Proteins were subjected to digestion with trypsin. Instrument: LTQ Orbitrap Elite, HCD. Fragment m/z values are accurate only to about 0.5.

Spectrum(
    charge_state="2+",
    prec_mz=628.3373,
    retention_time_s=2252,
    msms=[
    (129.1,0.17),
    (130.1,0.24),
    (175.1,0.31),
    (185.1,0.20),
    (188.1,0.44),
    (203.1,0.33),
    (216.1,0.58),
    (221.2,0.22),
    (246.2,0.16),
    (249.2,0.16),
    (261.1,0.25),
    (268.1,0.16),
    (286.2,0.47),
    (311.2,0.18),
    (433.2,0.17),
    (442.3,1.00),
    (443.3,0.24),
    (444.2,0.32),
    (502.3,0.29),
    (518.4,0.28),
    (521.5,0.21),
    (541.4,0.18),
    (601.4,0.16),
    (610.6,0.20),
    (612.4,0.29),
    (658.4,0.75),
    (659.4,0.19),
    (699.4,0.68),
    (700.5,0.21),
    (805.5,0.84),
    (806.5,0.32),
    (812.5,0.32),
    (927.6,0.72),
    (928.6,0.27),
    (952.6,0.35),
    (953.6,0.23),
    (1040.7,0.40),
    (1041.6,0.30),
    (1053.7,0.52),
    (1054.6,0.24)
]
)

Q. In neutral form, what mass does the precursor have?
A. That works out to 1254.660 Da: (m/z − 1.00728) × 2.

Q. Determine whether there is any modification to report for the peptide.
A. The answer is no.

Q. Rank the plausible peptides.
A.
* TTTFFGVGAINK (very strong, 99%)

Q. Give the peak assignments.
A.
129.1,y1-H2O
130.1,y1-NH3
175.1,a2
185.1,b2-H2O
203.1,b2
261.1,y2
286.2,b3-H2O
433.2,b4-H2O
502.3,y5
518.4,y10-H2O++
601.4,y6
658.4,y7
659.4,y7 iso1
805.5,y8
806.5,y8 iso1
952.6,y9
953.6,y9 iso1
1053.7,y10
1054.6,y10 iso1